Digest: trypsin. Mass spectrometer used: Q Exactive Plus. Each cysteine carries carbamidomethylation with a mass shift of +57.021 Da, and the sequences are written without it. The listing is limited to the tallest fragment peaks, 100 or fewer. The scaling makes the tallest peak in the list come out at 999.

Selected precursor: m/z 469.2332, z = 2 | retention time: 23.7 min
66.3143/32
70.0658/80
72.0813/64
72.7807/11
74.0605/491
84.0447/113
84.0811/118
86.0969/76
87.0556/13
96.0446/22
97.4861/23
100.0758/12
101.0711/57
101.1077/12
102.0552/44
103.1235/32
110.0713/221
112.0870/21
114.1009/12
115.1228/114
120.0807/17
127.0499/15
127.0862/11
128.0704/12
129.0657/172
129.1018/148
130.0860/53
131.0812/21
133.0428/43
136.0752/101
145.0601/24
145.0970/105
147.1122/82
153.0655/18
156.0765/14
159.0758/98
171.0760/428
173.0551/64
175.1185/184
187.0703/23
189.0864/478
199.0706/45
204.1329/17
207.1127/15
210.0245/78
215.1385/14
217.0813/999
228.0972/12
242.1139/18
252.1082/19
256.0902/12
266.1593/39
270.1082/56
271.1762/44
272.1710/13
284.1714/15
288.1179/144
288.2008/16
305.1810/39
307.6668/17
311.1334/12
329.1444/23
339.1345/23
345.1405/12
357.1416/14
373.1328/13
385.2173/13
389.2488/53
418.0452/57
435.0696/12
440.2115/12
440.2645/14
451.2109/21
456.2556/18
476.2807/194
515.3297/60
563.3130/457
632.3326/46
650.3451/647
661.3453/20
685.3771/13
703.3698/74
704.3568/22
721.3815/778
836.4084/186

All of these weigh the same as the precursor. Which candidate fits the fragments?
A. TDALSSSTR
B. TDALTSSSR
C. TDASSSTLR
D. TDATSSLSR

(C)

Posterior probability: 99%
Fragment assignments: b2 = 217.0813, y7 = 721.3815, y6 = 650.3451, a1 = 74.0605, a2 = 189.0864, y5 = 563.3130, y4 = 476.2807, y8 = 836.4084, y1 = 175.1185, b3 = 288.1179, int(AS) = 159.0758, immonium L/I = 86.0969, y7-18 = 703.3698, b3-18 = 270.1082, y3 = 389.2488, y6-18 = 632.3326, b2-18 = 199.0706, y2-17 = 271.1762, int(DA) = 187.0703, y7-17 = 704.3568, int(AS-28) = 131.0812, immonium R-17 = 112.0870, y2 = 288.2008, int(TL) = 215.1385, b4-18 = 357.1416